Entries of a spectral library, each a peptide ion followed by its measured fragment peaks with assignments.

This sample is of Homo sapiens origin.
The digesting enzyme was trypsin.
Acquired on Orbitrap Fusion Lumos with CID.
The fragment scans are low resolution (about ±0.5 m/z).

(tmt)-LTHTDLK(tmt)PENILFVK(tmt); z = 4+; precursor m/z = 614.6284
(233.18,12),
(261.22,12),
(311.90,24) y3²⁺,
(368.50,12),
(376.32,211) y1,
(377.31,47) y1 isotope,
(399.44,31) b5²⁺,
(417.42,13),
(423.52,46),
(454.31,15),
(455.57,17),
(475.44,212) y2,
(476.43,52) y2 isotope,
(489.52,32),
(490.46,17),
(498.91,28),
(530.93,20),
(537.03,160) b10³⁺,
(559.41,22),
(565.36,119),
(567.37,21),
(568.70,109),
(574.68,1000) b11³⁺,
(581.50,17),
(595.00,24) y8²⁺,
(595.65,15),
(597.24,97),
(598.98,12),
(602.99,128),
(604.42,13),
(606.38,135),
(622.49,282) y3,
(623.47,117) y3 isotope,
(624.43,12),
(627.58,17),
(628.38,14),
(634.45,106) b7²⁺,
(635.07,134),
(652.07,43),
(655.42,40),
(661.48,435) b13³⁺,
(663.68,16),
(677.25,40),
(677.95,33),
(685.12,12),
(688.52,17),
(694.51,148) b14³⁺,
(698.26,13),
(709.26,18),
(732.96,80),
(734.20,63),
(735.52,78) y4,
(736.56,38) y4 isotope,
(747.74,12),
(781.93,11),
(805.08,18),
(830.44,12),
(861.00,24) b11²⁺,
(861.67,122),
(888.19,15),
(908.89,10),
(917.55,32) b12²⁺,
(918.19,111),
(991.43,20) b13²⁺
Conf.: 0.99

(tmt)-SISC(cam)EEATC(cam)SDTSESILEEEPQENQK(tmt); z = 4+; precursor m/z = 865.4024
(355.19,53),
(376.33,185) y1,
(430.35,76) b2,
(468.40,79),
(469.30,63),
(478.15,89),
(486.22,44),
(487.05,1000) y6²⁺,
(501.28,55),
(503.75,110),
(504.41,170) y2,
(517.44,52) b3,
(545.47,128),
(551.44,178) y7²⁺,
(554.29,163),
(554.99,60),
(579.82,89),
(616.03,150) y8²⁺,
(618.46,251) y3,
(619.42,55) y3 isotope,
(625.49,114),
(632.53,79),
(671.62,63),
(677.52,74) b4,
(680.66,308) y9²⁺,
(695.01,42),
(701.36,68),
(726.55,58),
(728.45,95),
(735.70,45),
(736.92,333) y10²⁺,
(737.59,321),
(747.51,108) y4,
(748.60,41) y4 isotope,
(750.53,75),
(776.98,67),
(781.11,76),
(784.96,45),
(786.16,416),
(793.70,174) y11²⁺,
(806.53,88) b5,
(807.65,46) b5 isotope,
(812.14,60),
(820.65,221) b13-H2O²⁺,
(824.11,43),
(828.59,44),
(829.81,178),
(833.90,186),
(837.21,364) y12²⁺,
(838.43,47),
(844.34,86),
(847.61,61),
(848.90,49),
(885.11,108) b14-H2O²⁺,
(894.13,71) b14²⁺,
(901.82,174) y13²⁺,
(919.60,65),
(928.57,135) b15-H2O²⁺,
(929.18,59),
(935.57,179) b6,
(936.58,87) b6 isotope,
(937.77,95) b15²⁺,
(945.22,243) y14²⁺,
(946.07,54),
(955.55,43) y6-NH3,
(972.61,478) y6,
(973.67,190) y6 isotope,
(976.22,167),
(985.26,598) b16-H2O²⁺,
(986.13,92),
(993.74,60),
(994.63,103),
(995.84,160) y15²⁺,
(1006.55,253) b7,
(1007.53,119) b7 isotope,
(1041.81,154),
(1050.47,115) b17²⁺,
(1051.09,223),
(1053.35,174) y16²⁺,
(1087.82,52),
(1096.88,355) y17²⁺,
(1097.67,83),
(1101.64,88) y7,
(1106.32,119),
(1107.60,173) b8,
(1108.61,111) b8 isotope,
(1115.40,191) b18²⁺,
(1167.86,48),
(1170.97,92),
(1176.92,242) y18²⁺,
(1177.66,45),
(1179.83,156) b19²⁺,
(1226.35,56),
(1227.39,230) y19²⁺,
(1235.38,334) b20-H2O²⁺,
(1244.39,320) b20²⁺,
(1245.15,52),
(1263.05,83),
(1267.61,92) b9,
(1268.71,61) b9 isotope
Conf.: 0.99